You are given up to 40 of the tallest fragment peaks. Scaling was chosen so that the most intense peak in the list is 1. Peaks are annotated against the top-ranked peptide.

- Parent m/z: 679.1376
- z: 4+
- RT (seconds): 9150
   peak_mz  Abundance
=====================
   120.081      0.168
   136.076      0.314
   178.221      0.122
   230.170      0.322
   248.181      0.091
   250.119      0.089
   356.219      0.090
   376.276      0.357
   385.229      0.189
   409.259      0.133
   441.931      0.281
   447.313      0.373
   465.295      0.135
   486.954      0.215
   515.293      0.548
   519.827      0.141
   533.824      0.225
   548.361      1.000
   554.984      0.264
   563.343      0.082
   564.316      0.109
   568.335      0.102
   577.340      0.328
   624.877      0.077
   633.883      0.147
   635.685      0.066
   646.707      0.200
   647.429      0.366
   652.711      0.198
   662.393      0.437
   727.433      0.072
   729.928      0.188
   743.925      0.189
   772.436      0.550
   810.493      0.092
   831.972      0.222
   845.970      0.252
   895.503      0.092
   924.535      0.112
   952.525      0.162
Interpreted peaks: 376.28 y1 | 447.31 y2 | 548.36 y3 | 647.43 y4 | 810.49 y5 | 924.54 y6 | 465.30 b5 2+ | 533.82 b6 2+ | 356.22 b6 3+ | 577.34 b7 2+ | 385.23 b7 3+ | 633.88 b8 2+ | 662.39 b9 2+ | 441.93 b9 3+ | 743.93 b10 2+ | 772.44 b11 2+ | 515.29 b11 3+ | 845.97 b12 2+ | 564.32 b12 3+ | 895.50 b13 2+ | 952.53 b14 2+ | 568.34 b7-H2O 2+ | 624.88 b8-H2O 2+ | 120.08 Imm-F | 136.08 Imm-Y | 230.17 cleaved tag
Peptide call: [TMT6plex]-DK[TMT6plex]VAGHSLGYGFVNYVTAK[TMT6plex]
Confidence in the match: 99%
Modifications: a TMT 6/10/11-plex tag on the N-terminus, a TMT 6/10/11-plex tag on K2 and a TMT 6/10/11-plex tag on K19; Theoretical neutral mass: 2712.5208 Da; Mass error: +0.2 ppm; Intensity explained: 77%; Taxon: Mus musculus; Measured neutral mass: 2712.521 Da

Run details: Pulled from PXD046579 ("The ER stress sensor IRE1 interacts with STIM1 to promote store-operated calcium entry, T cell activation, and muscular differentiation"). Sample origin: Mus musculus. Recorded for this sample: strain: mouse embryonic fibroblasts; material: cells; medium: 25 mM glucose medium; extract: Fe-NTA phosphopeptide enrichment; mixed genotypes: IRE1 knockout and IRE1 knockout with IRE1-HA re-expression. The digestion used trypsin. MS/MS on Orbitrap Fusion Lumos, fragmentation by HCD.